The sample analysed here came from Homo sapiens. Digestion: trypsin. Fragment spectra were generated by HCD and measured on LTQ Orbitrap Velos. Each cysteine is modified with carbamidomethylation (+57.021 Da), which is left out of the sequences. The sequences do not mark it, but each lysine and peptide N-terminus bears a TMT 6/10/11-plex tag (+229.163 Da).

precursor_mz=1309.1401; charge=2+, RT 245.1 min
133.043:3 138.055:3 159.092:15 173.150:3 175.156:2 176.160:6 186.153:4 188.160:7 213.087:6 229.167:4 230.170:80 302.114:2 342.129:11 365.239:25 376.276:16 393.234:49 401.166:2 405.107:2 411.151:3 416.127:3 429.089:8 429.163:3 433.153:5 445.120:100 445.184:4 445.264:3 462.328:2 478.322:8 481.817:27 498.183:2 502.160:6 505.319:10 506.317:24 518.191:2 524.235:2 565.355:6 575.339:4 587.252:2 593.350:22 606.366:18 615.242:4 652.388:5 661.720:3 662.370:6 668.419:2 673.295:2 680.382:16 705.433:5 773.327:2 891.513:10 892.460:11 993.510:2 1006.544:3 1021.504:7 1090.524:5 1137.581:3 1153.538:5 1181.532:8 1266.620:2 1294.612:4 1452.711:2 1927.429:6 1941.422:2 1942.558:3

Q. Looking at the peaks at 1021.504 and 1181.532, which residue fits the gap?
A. The observed gap, 160.028, agrees with the residue mass of cysteine (C) with carbamidomethylation, 160.031.

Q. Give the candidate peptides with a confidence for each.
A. {"YISSPDECLWMDWVTEK": "99%"}

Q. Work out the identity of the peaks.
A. {"y(1)": 376.28, "y(2)": 505.32, "y(3)": 606.37, "y(4)": 705.43, "y(5)": 891.51, "y(6)": 1006.54, "y(7)": 1137.58, "b(1)": 393.23, "b(2)": 506.32, "b(3)": 593.35, "b(4)": 680.38, "b(6)": 892.46, "b(7)": 1021.50, "b(8)": 1181.53, "b(9)": 1294.61, "b(3)-H2O": 575.34, "b(4)-H2O": 662.37, "a(1)": 365.24, "a(2)": 478.32, "a(3)": 565.36, "a(4)": 652.39, "a(7)": 993.51, "a(8)": 1153.54, "a(9)": 1266.62, "internal-PD": 213.09, "internal-DW": 302.11, "internal-PDE": 342.13, "internal-DEC": 405.11, "internal-SPDE": 429.16, "internal-WMD": 433.15, "internal-PDEC": 502.16, "internal-DECL": 518.19, "internal-PDECL": 615.24, "immonium C(cam)": 133.04, "immonium W": 159.09, "intact tag": 230.17}

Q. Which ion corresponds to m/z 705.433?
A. The signal at m/z 705.433 corresponds to y(4), namely the last 4 residues (VTEK), charge 1+.

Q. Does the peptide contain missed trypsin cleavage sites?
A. None.